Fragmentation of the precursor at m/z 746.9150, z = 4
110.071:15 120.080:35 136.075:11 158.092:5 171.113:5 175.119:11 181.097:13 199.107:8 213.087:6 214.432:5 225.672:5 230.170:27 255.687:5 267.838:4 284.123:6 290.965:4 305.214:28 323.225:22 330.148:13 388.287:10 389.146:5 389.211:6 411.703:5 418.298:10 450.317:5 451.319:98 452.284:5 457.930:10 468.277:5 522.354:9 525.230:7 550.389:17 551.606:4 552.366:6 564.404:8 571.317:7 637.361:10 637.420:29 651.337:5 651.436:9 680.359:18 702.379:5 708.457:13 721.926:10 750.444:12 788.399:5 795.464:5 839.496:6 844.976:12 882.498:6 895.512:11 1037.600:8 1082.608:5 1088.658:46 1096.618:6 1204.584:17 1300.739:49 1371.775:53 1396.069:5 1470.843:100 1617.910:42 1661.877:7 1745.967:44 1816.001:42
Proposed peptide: [TMTpro]-YSTK[TMTpro]PDAVFAGAMPTMASVK[TMTpro]
Certainty: 99%
Lower-ranked matches: none in contention
Mods: a TMTpro tag on the N-terminus, a TMTpro tag on K4 and a TMTpro tag on K20
Elemental formula: C116[13C]21H221N25[15N]6O37S2
Calculated mass: 2983.6333 Da
Mass error: -0.8 ppm
Matched intensity: 63%
Cleavages seen: 14 of 19
Species: Mus musculus
Measured neutral mass: 2983.631 Da
Ions assigned: 120.080 [immonium F], 136.075 [immonium Y], 171.113 [internal AV], 181.097 [internal PT-H2O], 199.107 [internal PT], 213.087 [internal PD], 284.123 [internal PDA], 305.214 [tag ion], 330.148 [internal MPT], 451.319 [y1], 468.277 [b1], 550.389 [y2], 637.420 [y3], 708.457 [y4], 839.496 [y5], 844.976 [b10²⁺], 1037.600 [y7], 1088.658 [b4], 1300.739 [b6], 1371.775 [b7], 1470.843 [b8], 1617.910 [b9], 1745.967 [b11]

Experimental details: Material from Mus musculus was analysed. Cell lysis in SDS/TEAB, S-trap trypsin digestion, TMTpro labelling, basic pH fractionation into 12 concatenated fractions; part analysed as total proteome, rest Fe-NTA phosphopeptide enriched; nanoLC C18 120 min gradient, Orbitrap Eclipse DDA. Experimental condition: material: chondrocytes; extract: total protein (unenriched); fraction: 06. The sample was digested using trypsin.